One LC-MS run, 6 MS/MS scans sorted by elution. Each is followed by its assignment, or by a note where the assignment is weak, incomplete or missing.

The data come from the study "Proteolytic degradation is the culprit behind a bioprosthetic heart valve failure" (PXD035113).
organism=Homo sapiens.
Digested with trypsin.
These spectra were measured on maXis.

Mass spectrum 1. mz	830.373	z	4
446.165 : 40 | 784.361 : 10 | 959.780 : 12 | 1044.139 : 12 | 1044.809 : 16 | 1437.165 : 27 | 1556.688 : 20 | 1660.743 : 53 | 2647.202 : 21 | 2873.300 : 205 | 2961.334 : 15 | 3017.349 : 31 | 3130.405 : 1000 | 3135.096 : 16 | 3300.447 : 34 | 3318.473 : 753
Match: GM[Oxidation]PGSP[Oxidation]GGP[Oxidation]GSDGKP[Oxidation]GPP[Oxidation]GSQGESGRP[Oxidation]GPP[Oxidation]GPSGPR
ID confidence: 15%
Next best: GMP[Oxidation]GSP[Oxidation]GGP[Oxidation]GSDGKP[Oxidation]GPPGSQGESGRP[Oxidation]GP[Oxidation]P[Oxidation]GPSGPR - 10%; other - 75%
The fragments leave the site open.
Peak assignments for the leading candidate:
446.165 : 40 (b5) | 784.361 : 10 (none) | 959.780 : 12 (none) | 1044.139 : 12 (none) | 1044.809 : 16 (none) | 1437.165 : 27 (y31(2+)) | 1556.688 : 20 (none) | 1660.743 : 53 (none) | 2647.202 : 21 (none) | 2873.300 : 205 (y31) | 2961.334 : 15 (none) | 3017.349 : 31 (y33) | 3130.405 : 1000 (none) | 3135.096 : 16 (none) | 3300.447 : 34 (none) | 3318.473 : 753 (parent)

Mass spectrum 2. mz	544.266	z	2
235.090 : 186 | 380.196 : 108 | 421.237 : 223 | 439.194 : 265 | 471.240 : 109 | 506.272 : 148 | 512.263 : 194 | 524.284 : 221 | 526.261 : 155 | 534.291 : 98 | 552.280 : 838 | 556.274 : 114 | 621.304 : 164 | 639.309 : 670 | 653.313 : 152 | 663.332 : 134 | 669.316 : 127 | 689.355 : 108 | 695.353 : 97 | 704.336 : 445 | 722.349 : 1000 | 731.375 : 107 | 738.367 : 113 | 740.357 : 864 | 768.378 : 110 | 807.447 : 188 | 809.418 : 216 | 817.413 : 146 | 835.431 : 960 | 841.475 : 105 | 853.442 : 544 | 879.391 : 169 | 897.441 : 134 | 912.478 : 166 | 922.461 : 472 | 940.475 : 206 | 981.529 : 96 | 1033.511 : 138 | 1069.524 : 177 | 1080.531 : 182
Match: ATEHLSTLSE
ID confidence: 99%
Next best: none found
Peak assignments:
235.090 : 186 (y2) | 380.196 : 108 (int EHL) | 421.237 : 223 (none) | 439.194 : 265 (b4) | 471.240 : 109 (none) | 506.272 : 148 (none) | 512.263 : 194 (none) | 524.284 : 221 (a5) | 526.261 : 155 (none) | 534.291 : 98 (none) | 552.280 : 838 (b5) | 556.274 : 114 (none) | 621.304 : 164 (b6-H2O) | 639.309 : 670 (b6) | 653.313 : 152 (none) | 663.332 : 134 (none) | 669.316 : 127 (none) | 689.355 : 108 (none) | 695.353 : 97 (none) | 704.336 : 445 (none) | 722.349 : 1000 (b7-H2O) | 731.375 : 107 (none) | 738.367 : 113 (none) | 740.357 : 864 (b7) | 768.378 : 110 (none) | 807.447 : 188 (none) | 809.418 : 216 (none) | 817.413 : 146 (none) | 835.431 : 960 (b8-H2O) | 841.475 : 105 (none) | 853.442 : 544 (b8) | 879.391 : 169 (none) | 897.441 : 134 (none) | 912.478 : 166 (a9) | 922.461 : 472 (b9-H2O) | 940.475 : 206 (b9) | 981.529 : 96 (none) | 1033.511 : 138 (none) | 1069.524 : 177 (none) | 1080.531 : 182 (none)

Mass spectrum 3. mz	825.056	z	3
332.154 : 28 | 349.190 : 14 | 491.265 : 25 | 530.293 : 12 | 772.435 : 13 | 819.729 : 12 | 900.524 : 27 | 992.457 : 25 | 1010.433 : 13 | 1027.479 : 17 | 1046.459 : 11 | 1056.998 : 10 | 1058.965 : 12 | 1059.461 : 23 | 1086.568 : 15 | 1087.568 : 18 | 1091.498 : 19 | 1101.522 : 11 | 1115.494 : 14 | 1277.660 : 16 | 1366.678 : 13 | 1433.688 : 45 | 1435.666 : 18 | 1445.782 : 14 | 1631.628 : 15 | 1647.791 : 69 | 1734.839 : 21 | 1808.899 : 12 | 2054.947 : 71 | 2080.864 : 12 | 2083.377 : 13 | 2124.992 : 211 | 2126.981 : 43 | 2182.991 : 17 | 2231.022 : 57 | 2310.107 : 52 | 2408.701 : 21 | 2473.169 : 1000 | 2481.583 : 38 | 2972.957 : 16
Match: YK[Carbamidomethyl]AAFTEC[Carbamidomethyl]C[Carbamidomethyl]QAADKAAC[Carbamidomethyl]LLPK
ID confidence: 20%
Next best: [Carbamidomethyl]-YKAAFTEC[Carbamidomethyl]C[Carbamidomethyl]QAADKAAC[Carbamidomethyl]LLPK - 20%; other - 60%
The fragments leave the site open.
Peak assignments for the leading candidate:
332.154 : 28 (b2-NH3) | 349.190 : 14 (b2) | 491.265 : 25 (b4) | 530.293 : 12 (none) | 772.435 : 13 (y7) | 819.729 : 12 (none) | 900.524 : 27 (y8) | 992.457 : 25 (none) | 1010.433 : 13 (b8-H2O) | 1027.479 : 17 (y18(2+)) | 1046.459 : 11 (none) | 1056.998 : 10 (none) | 1058.965 : 12 (b18(2+)) | 1059.461 : 23 (b18(2+) isotope) | 1086.568 : 15 (none) | 1087.568 : 18 (none) | 1091.498 : 19 (none) | 1101.522 : 11 (none) | 1115.494 : 14 (b19(2+)) | 1277.660 : 16 (none) | 1366.678 : 13 (none) | 1433.688 : 45 (none) | 1435.666 : 18 (none) | 1445.782 : 14 (none) | 1631.628 : 15 (none) | 1647.791 : 69 (none) | 1734.839 : 21 (none) | 1808.899 : 12 (none) | 2054.947 : 71 (none) | 2080.864 : 12 (none) | 2083.377 : 13 (none) | 2124.992 : 211 (y19) | 2126.981 : 43 (none) | 2182.991 : 17 (none) | 2231.022 : 57 (none) | 2310.107 : 52 (y20) | 2408.701 : 21 (none) | 2473.169 : 1000 (parent) | 2481.583 : 38 (none) | 2972.957 : 16 (none)

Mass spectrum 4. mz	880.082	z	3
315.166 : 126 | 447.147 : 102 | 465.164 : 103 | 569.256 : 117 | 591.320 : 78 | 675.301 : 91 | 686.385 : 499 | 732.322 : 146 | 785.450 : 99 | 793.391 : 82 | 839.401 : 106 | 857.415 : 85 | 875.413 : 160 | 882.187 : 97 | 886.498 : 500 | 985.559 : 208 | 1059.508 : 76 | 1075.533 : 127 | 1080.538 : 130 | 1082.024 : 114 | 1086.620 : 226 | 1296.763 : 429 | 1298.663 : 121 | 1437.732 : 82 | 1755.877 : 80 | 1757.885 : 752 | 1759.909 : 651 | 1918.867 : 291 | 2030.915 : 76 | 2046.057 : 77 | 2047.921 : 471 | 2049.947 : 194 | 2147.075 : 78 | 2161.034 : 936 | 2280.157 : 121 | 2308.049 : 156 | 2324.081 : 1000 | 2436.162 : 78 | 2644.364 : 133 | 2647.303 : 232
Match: NTVYLQMNSLRAEDTAVYYC[Carbamidomethyl]AR
ID confidence: 35%
Next best: NSLYLQMNSLRAEDTAVYYC[Carbamidomethyl]AR - 10%; other - 55%
The evidence is split between these peptides.
Peak assignments for the leading candidate:
315.166 : 126 (b3) | 447.147 : 102 (none) | 465.164 : 103 (none) | 569.256 : 117 (y4) | 591.320 : 78 (b5) | 675.301 : 91 (none) | 686.385 : 499 (none) | 732.322 : 146 (y5) | 785.450 : 99 (none) | 793.391 : 82 (none) | 839.401 : 106 (none) | 857.415 : 85 (none) | 875.413 : 160 (none) | 882.187 : 97 (none) | 886.498 : 500 (none) | 985.559 : 208 (none) | 1059.508 : 76 (none) | 1075.533 : 127 (none) | 1080.538 : 130 (none) | 1082.024 : 114 (none) | 1086.620 : 226 (none) | 1296.763 : 429 (none) | 1298.663 : 121 (none) | 1437.732 : 82 (none) | 1755.877 : 80 (none) | 1757.885 : 752 (none) | 1759.909 : 651 (none) | 1918.867 : 291 (none) | 2030.915 : 76 (y17-NH3) | 2046.057 : 77 (none) | 2047.921 : 471 (y17) | 2049.947 : 194 (none) | 2147.075 : 78 (none) | 2161.034 : 936 (y18) | 2280.157 : 121 (none) | 2308.049 : 156 (none) | 2324.081 : 1000 (y19) | 2436.162 : 78 (none) | 2644.364 : 133 (none) | 2647.303 : 232 (none)

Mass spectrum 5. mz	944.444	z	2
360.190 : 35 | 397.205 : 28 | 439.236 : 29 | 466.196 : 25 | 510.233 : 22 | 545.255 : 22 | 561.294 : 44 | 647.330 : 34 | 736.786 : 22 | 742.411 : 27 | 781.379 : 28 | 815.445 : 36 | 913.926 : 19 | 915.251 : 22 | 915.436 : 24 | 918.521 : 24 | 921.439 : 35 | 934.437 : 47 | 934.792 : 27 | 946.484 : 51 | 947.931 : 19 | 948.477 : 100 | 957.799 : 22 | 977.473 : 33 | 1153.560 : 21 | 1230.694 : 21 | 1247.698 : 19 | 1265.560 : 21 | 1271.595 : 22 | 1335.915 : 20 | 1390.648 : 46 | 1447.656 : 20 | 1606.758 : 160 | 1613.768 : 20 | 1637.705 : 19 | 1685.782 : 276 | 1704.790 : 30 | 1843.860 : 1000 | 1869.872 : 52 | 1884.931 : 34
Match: T[Dehydrated]TPPMLDSDGSFFLYSK
ID confidence: 15%
Next best: TT[Dehydrated]PPMLDSDGSFFLYSK - 15%; other - 70%
The fragments leave the site open.
Peak assignments for the leading candidate:
360.190 : 35 (none) | 397.205 : 28 (y3) | 439.236 : 29 (int PPML) | 466.196 : 25 (none) | 510.233 : 22 (b5) | 545.255 : 22 (none) | 561.294 : 44 (none) | 647.330 : 34 (none) | 736.786 : 22 (none) | 742.411 : 27 (none) | 781.379 : 28 (none) | 815.445 : 36 (none) | 913.926 : 19 (none) | 915.251 : 22 (none) | 915.436 : 24 (none) | 918.521 : 24 (none) | 921.439 : 35 (none) | 934.437 : 47 (none) | 934.792 : 27 (none) | 946.484 : 51 (none) | 947.931 : 19 (none) | 948.477 : 100 (y8) | 957.799 : 22 (none) | 977.473 : 33 (none) | 1153.560 : 21 (none) | 1230.694 : 21 (none) | 1247.698 : 19 (none) | 1265.560 : 21 (y11) | 1271.595 : 22 (none) | 1335.915 : 20 (none) | 1390.648 : 46 (none) | 1447.656 : 20 (none) | 1606.758 : 160 (none) | 1613.768 : 20 (none) | 1637.705 : 19 (none) | 1685.782 : 276 (y15-H2O) | 1704.790 : 30 (none) | 1843.860 : 1000 (none) | 1869.872 : 52 (none) | 1884.931 : 34 (none)

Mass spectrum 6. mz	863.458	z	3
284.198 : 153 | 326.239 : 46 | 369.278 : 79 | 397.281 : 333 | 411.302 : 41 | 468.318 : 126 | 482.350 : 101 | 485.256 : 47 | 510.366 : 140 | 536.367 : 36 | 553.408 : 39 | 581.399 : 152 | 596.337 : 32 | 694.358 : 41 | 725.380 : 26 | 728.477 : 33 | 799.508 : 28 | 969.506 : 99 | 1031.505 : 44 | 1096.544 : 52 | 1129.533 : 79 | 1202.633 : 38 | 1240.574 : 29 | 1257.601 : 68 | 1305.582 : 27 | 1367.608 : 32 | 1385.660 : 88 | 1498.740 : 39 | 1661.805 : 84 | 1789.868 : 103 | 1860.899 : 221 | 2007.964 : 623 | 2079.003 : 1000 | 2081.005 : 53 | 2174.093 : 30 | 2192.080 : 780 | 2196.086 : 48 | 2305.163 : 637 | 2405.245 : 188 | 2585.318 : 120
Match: ALVILAKGAEEM[Dioxidation]ETVIPVDVM[Oxidation]RR
ID confidence: 25%
Next best: ALVILAKGAEEM[Dioxidation]ETVIP[Oxidation]VDVMRR - 10%; other - 65%
The fragments leave the site open.
Peak assignments for the leading candidate:
284.198 : 153 (b3) | 326.239 : 46 (none) | 369.278 : 79 (none) | 397.281 : 333 (b4) | 411.302 : 41 (none) | 468.318 : 126 (none) | 482.350 : 101 (none) | 485.256 : 47 (none) | 510.366 : 140 (b5) | 536.367 : 36 (none) | 553.408 : 39 (a6) | 581.399 : 152 (b6) | 596.337 : 32 (none) | 694.358 : 41 (b13(2+)) | 725.380 : 26 (none) | 728.477 : 33 (none) | 799.508 : 28 (none) | 969.506 : 99 (none) | 1031.505 : 44 (y18-NH3(2+)) | 1096.544 : 52 (y19(2+)) | 1129.533 : 79 (none) | 1202.633 : 38 (y21(2+)) | 1240.574 : 29 (none) | 1257.601 : 68 (none) | 1305.582 : 27 (none) | 1367.608 : 32 (none) | 1385.660 : 88 (none) | 1498.740 : 39 (none) | 1661.805 : 84 (none) | 1789.868 : 103 (none) | 1860.899 : 221 (none) | 2007.964 : 623 (y17) | 2079.003 : 1000 (y18) | 2081.005 : 53 (none) | 2174.093 : 30 (y19-H2O) | 2192.080 : 780 (y19) | 2196.086 : 48 (none) | 2305.163 : 637 (y20) | 2405.245 : 188 (none) | 2585.318 : 120 (none)